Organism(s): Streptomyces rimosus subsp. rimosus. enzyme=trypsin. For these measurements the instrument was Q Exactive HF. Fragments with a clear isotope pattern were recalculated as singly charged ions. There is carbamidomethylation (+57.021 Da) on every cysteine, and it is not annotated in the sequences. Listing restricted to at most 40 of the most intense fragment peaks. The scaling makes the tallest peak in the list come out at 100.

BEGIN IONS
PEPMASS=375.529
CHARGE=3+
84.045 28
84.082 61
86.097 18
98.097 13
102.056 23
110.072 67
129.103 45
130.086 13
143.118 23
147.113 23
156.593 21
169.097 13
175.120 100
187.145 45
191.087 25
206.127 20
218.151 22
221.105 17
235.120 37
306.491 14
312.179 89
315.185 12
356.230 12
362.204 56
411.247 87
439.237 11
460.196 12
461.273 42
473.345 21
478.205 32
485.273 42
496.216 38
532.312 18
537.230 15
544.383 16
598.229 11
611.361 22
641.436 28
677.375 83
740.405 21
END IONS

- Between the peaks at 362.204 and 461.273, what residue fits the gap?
  gap=99.069; residue=valine (V); residue mass=99.068

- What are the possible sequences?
  PHSSSPAVGSAK 0.99

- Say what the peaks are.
  immonium K-17	84.082
immonium H	110.072
y1-18	129.103
y1-17	130.086
y1	147.113
y2	218.151
b2	235.120
y7(2+)	315.185
y4	362.204
y5	461.273
b5-18	478.205
b5	496.216
y6	532.312

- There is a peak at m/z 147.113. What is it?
  Assignment for m/z 147.113: y1, i.e. the last residue (K), charge 1+.

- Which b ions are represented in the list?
  b2 and b5.

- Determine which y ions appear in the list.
  y1, y2, y4, y5, y6 and y7.

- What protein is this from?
  Multifunctional 2-oxoglutarate metabolism enzyme (kgd, A0ABY3YYC2), residues 1254 to 1265.